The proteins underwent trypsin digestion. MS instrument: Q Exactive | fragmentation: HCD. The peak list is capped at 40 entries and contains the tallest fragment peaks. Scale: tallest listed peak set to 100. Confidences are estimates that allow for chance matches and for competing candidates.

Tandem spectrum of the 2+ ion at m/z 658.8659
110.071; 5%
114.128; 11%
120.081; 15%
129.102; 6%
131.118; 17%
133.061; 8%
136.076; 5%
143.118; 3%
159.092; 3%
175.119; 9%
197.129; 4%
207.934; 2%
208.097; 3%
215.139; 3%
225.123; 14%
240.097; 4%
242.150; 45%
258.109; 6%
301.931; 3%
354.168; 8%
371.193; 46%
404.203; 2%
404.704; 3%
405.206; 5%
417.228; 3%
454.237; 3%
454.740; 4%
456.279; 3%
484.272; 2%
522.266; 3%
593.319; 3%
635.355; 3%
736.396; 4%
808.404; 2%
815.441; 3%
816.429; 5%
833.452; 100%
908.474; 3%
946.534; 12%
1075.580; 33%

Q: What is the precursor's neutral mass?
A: 1315.717 Da = 2 × (m/z − 1.00728).

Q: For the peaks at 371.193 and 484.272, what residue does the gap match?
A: The peaks are 113.079 apart, matching leucine or isoleucine (L/I) with residue mass 113.084.

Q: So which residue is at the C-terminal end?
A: Arginine, symbol R.

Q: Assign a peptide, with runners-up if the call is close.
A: LQEIPTLFAER
Confidence: 99%

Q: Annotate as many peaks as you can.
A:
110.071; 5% unassigned
114.128; 11% unassigned
120.081; 15% Imm-F
129.102; 6% unassigned
131.118; 17% unassigned
133.061; 8% unassigned
136.076; 5% unassigned
143.118; 3% unassigned
159.092; 3% unassigned
175.119; 9% y1
197.129; 4% int TL-H2O
207.934; 2% unassigned
208.097; 3% unassigned
215.139; 3% int TL
225.123; 14% b2-NH3
240.097; 4% int QE-H2O
242.150; 45% b2
258.109; 6% int QE
301.931; 3% unassigned
354.168; 8% b3-NH3
371.193; 46% b3
404.203; 2% unassigned
404.704; 3% unassigned
405.206; 5% unassigned
417.228; 3% y7²⁺
454.237; 3% unassigned
454.740; 4% unassigned
456.279; 3% a4
484.272; 2% b4
522.266; 3% y4
593.319; 3% y10-H2O²⁺
635.355; 3% y5
736.396; 4% y6
808.404; 2% unassigned
815.441; 3% y7-H2O
816.429; 5% y7-NH3
833.452; 100% y7
908.474; 3% unassigned
946.534; 12% y8
1075.580; 33% y9

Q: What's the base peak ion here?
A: m/z: 833.452 | Ion: y7 | Description: the last 7 residues (PTLFAER), charge 1+

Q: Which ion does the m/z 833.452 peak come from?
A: It is y7 at m/z 833.452: the last 7 residues (PTLFAER), charge 1+.